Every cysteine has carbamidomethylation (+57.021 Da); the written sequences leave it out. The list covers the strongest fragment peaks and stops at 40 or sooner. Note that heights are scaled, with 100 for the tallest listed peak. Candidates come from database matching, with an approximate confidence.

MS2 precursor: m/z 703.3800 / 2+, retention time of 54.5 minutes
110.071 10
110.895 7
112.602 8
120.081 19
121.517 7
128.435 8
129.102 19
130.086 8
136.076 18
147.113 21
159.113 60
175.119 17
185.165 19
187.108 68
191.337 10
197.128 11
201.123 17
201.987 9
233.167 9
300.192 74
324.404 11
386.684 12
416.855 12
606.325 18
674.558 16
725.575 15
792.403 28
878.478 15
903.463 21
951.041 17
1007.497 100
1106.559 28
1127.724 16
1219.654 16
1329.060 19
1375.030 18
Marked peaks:
  147.11 y1
  606.33 y5
  792.40 y6
  1007.50 y8
  1106.56 y9
  1219.65 y10
  187.11 b2
  300.19 b3
  129.10 y1-H2O
  130.09 y1-NH3
  159.11 a2
Proposed sequence: SVIVSQWTNMLK 99%
Elemental formula: C63H104N16O18S
Theoretical neutral mass: 1404.7435 Da
Error: +1.4 ppm
Species: Homo sapiens
Residues whose order the peaks leave open: S1-V2, S5-Q6, T8-L11

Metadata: The sample derives from Homo sapiens. The digest was prepared with trypsin. The data were collected using HCD fragmentation.